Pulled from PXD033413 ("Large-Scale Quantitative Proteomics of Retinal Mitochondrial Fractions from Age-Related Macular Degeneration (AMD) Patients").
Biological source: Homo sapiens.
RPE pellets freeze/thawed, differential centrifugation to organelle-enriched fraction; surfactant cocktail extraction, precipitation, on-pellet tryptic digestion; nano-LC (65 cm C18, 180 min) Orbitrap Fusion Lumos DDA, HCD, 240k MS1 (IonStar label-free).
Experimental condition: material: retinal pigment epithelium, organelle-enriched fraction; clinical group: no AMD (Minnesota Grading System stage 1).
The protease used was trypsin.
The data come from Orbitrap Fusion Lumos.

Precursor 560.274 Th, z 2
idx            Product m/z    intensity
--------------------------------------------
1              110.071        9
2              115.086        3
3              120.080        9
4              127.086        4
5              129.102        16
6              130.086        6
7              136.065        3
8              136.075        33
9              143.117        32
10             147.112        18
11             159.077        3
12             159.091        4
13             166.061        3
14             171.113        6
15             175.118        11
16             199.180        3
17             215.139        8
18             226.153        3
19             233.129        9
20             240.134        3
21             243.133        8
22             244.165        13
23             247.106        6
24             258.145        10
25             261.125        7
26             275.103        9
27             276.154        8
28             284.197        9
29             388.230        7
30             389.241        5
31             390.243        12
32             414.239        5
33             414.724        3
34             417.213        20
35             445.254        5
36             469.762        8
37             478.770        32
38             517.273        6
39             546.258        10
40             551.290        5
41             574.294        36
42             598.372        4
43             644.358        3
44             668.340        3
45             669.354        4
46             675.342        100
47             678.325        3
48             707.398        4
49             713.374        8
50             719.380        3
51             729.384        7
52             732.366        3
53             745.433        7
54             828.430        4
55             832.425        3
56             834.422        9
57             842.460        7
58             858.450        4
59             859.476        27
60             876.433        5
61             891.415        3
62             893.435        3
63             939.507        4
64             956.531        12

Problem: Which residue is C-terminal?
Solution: R (arginine).

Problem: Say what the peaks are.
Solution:
675.342: y6
574.294: y5
136.075: Y immonium
175.118: y1
546.258: b5
275.103: b2
388.230: y3
517.273: y4
247.106: a2

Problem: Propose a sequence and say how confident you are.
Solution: [Gln->pyro-Glu]-QYGITGENVR
How sure: 0.99
Other possibilities: none close

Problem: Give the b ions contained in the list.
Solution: b2 and b5.

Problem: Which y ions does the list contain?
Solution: y1, y3, y4, y5 and y6.

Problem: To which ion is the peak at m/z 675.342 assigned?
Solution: Ion y6 is the peak at m/z 675.342: the last 6 residues (TGENVR), charge 1+.

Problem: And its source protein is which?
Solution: CDK5 regulatory subunit-associated protein 3 (CDK5RAP3, Q96JB5), residues 167 to 176.